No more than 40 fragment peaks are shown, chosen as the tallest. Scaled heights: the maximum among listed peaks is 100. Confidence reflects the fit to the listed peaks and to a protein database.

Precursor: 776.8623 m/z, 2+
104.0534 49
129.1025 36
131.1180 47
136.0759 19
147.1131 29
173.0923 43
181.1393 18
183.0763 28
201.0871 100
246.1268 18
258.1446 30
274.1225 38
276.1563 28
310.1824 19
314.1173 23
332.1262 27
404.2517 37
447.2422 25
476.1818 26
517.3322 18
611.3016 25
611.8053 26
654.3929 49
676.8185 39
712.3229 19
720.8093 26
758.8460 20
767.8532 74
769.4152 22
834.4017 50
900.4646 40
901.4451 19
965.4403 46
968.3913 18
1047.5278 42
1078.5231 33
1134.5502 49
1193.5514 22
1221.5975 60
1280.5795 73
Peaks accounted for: y1 +K (147.1131); y2 +E (276.1563); y3 +K (404.2517); y4 +L (517.3322); y5 +H (654.3929); y6 +D (769.4152); y7 +M (900.4646); y8 +F (1047.5278); y9 +S (1134.5502); y10 +S (1221.5975); y10++ (611.3016); y11++ +M (676.8185); b2 +EA (201.0871); b3 +M (332.1262); y1-H2O (129.1025); y2-H2O (258.1446); b2-H2O (183.0763); b3-H2O (314.1173); a2 (173.0923); precursor-H2O++ (767.8532); M immonium (104.0534); y10++ 13C (611.8053)
Putative peptide: EAMSSFMDHLKEK, 99%
Mods: none | Elemental formula: C66H105N17O22S2 | Theoretical neutral mass: 1551.7062 Da | Share of listed intensity explained: 62% | Bonds covered: 11 of 12 | Measured neutral mass: 1551.710 Da

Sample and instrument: Species: Homo sapiens. Sample details: extract: whole proteome; method: triplex SILAC (light/medium/heavy), basic reversed-phase fractionation, Q Exactive; silac mix: light DMSO, medium lenalidomide 1 uM, heavy lenalidomide 10 uM; fraction: 07. The peptides come from proteins digested with trypsin. Ions fragmented via HCD.